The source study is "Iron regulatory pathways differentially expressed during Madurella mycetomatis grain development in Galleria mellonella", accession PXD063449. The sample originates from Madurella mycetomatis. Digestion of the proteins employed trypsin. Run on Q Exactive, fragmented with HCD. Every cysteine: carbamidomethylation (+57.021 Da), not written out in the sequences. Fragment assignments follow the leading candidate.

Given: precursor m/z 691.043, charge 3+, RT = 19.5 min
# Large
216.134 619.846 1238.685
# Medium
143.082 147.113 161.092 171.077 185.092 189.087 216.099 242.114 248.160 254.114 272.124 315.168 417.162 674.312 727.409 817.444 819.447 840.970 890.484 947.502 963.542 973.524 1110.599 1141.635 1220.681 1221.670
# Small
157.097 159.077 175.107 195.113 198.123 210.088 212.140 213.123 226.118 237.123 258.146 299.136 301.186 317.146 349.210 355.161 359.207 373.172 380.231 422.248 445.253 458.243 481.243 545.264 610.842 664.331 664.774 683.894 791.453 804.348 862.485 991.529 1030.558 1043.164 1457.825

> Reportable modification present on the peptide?
No, there is none to report.

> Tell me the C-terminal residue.
Residue: lysine (K).

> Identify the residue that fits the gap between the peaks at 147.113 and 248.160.
The separation is 101.047, consistent with threonine (T) at residue mass 101.048.

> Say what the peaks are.
147.113: y1
248.160: y2
349.210: y3
175.107: y3 2+
817.444: y9
1141.635: y12
1238.685: y13
619.846: y13 2+
683.894: y14 2+
727.409: y15 2+
840.970: y18 2+
189.087: b2
1220.681: y13-H2O
610.842: y13-H2O 2+
171.077: b2-H2O
272.124: b3-H2O
373.172: b4-H2O
161.092: a2
143.082: AA internal
159.077: TG internal
195.113: PP internal
198.123: SK-H2O internal
216.099: TGG internal
216.134: SK internal
258.146: GLS internal
315.168: GGLS internal
317.146: TTGG internal
422.248: PPAR internal

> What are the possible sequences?
TSTTGGLSKPPARPTAGAATTK
Confidence in the match: high
Next best: none close

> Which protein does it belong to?
Uncharacterized protein (MMYC01_209311, A0A175VU27), residues 80 to 101.

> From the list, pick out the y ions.
y1, y2, y3, y9, y12, y13, y14, y15 and y18.

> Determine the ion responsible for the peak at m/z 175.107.
m/z 175.107 is identified as y3 2+, representing the last 3 residues (TTK), charge 2+.